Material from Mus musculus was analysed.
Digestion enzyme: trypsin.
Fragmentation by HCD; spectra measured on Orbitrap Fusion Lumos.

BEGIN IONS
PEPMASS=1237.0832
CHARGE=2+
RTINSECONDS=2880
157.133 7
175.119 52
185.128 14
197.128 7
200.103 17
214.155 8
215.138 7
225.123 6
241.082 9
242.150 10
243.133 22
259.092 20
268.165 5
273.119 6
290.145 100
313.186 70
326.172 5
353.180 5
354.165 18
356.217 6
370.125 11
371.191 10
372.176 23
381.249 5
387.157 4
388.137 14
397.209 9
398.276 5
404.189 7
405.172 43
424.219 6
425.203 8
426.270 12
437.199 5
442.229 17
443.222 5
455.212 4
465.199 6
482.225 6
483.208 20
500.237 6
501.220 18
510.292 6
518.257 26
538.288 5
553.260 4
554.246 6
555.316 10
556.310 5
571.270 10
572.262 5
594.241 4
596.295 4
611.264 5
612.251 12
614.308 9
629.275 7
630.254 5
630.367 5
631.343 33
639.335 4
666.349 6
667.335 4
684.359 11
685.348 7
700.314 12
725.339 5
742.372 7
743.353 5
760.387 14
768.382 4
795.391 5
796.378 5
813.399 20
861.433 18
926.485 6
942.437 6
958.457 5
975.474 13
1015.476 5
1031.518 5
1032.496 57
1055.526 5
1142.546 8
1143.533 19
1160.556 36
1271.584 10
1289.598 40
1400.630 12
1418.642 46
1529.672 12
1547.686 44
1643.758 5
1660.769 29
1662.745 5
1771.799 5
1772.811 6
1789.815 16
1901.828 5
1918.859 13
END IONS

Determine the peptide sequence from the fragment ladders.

The uncharged mass of the precursor at m/z 1237.0832 (2+) is 2472.152 Da.

y ions read from the C-terminal end; the starting point is water plus a proton (19.018):
y1 175.119: +156.101 = R
y2 290.145: +115.026 = D
y3 405.172: +115.027 = a gap consistent with D
y4 518.257: +113.085 = L/I
y5 631.343: +113.086 = L/I
y6 760.387: +129.044 = E
y7 861.433: +101.046 = T
y8 975.474: +114.041 = N
y9 1032.496: +57.022 = G
y10 1160.556: +128.060 = Q
y11 1289.598: +129.042 = E
y12 1418.642: +129.044 = E
y13 1547.686: +129.044 = E
y14 1660.769: +113.083 = L/I
y15 1789.815: +129.046 = E
y16 1918.859: +129.044 = E
How far from the last y ion to MH+? 554.30 = a gap of unknown composition

The b ladder begins at 1.007 (a proton) and is read from the N-terminus:
b2 185.128: +184.121 = perhaps A + L/I (order unknown)
b3 313.186: +128.058 = Q
b4 426.270: +113.084 = L/I
b5 555.316: +129.046 = E
b6 684.359: +129.043 = E
b7 813.399: +129.040 = E
b8 926.485: +113.086 = L/I
b9 1055.526: +129.041 = E

From these steps alone: (184.121 Da)QLEEELEEEQGNTELL(115.027 Da)DR. L is written for L/I.

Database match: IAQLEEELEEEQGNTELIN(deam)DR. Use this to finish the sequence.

The gap of 184.121 is IA, calculated 184.121.
The gap of 115.027 is N(deam), calculated 115.027.
Peptide mass: 2472.150 Da (calculated).

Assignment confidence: 0.99
Ion assignments: a2 (157.133), y1 (175.119), b2 (185.128), int(AQ) (200.103), int(QL-CO) (214.155), int(LE-CO) (215.138), int(LE-H2O) (225.123), int(EE-H2O) (241.082), int(QL) (242.150), int(LE) (243.133), int(EE) (259.092), y2-NH3 (273.119), y2 (290.145), b3 (313.186), int(QLE-H2O) (353.180), int(LEE-H2O) (354.165), int(ELI) (356.217), int(EEE-H2O) (370.125), int(QLE) (371.191), int(LEE) (372.176), int(EEE) (388.137), a4 (398.276), y3 (405.172), b4 (426.270), int(AQLE) (442.229), int(QLEE) (500.237), int(LEEE) (501.220), y4 (518.257), b5-NH3 (538.288), b5 (555.316), y10-NH3++ (572.262), y5-NH3 (614.308), y5 (631.343), b6-H2O (666.349), b6-NH3 (667.335), b6 (684.359), y6-H2O (742.372), y6-NH3 (743.353), y6 (760.387), b7-H2O (795.391), b7-NH3 (796.378), b7 (813.399), y7 (861.433), b8 (926.485), y8-NH3 (958.457), y8 (975.474), y9-NH3 (1015.476), y9 (1032.496), b9 (1055.526), y10-H2O (1142.546), y10-NH3 (1143.533), y10 (1160.556), y11-H2O (1271.584), y11 (1289.598), y12-H2O (1400.630), y12 (1418.642), y13-H2O (1529.672), y13 (1547.686), y14-NH3 (1643.758), y14 (1660.769), y15-H2O (1771.799), y15-H2O isotope (1772.811), y15 (1789.815), y16-NH3 (1901.828), y16 (1918.859)